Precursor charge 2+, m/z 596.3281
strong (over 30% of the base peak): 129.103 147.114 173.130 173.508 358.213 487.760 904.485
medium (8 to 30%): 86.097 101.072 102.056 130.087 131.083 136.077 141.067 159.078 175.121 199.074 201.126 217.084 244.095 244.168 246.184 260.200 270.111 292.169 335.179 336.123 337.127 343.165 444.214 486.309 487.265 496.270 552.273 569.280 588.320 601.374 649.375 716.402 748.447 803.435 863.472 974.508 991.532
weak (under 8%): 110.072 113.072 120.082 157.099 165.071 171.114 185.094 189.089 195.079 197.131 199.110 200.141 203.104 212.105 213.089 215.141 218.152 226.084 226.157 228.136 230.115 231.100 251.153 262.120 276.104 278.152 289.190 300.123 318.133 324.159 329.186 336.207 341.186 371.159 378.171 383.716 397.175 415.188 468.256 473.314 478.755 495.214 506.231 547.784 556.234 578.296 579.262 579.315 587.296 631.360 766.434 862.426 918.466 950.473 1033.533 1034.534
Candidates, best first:
  TVQDVYKPNK (prob. 0.99)
PTMs: none
Elemental formula: C53H86N14O17
Calculated monoisotopic mass: 1190.6295 Da
Bond coverage: 7 of 9
Fragment matches:
173.130: a(2)+
129.103: y(1)-H2O+
147.114: y(1)+
358.213: y(3)+
487.760: y(8)-NH3++
991.532: y(8)+
201.126: b(2)+
863.472: y(7)+
487.265: y(8)-H2O++
101.072: imm. Q
136.077: imm. Y
649.375: y(5)+
130.087: y(1)-NH3+
343.165: int. VQD
486.309: y(4)+
974.508: y(8)-NH3+
496.270: y(8)++
748.447: y(6)+
444.214: b(4)+
341.186: y(3)-NH3+
329.186: b(3)+
506.231: int. QDVY
378.171: int. DVY

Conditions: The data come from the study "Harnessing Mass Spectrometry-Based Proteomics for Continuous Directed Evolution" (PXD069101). The sample was prepared from Saccharomyces cerevisiae. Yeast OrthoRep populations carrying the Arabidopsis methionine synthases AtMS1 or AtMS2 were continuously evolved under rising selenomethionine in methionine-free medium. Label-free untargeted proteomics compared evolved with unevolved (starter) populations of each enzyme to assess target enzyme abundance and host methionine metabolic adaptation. The sample: method: nano C18 LC, Orbitrap Fusion DDA, label-free. For digestion, trypsin was used. Fragmentation method: HCD.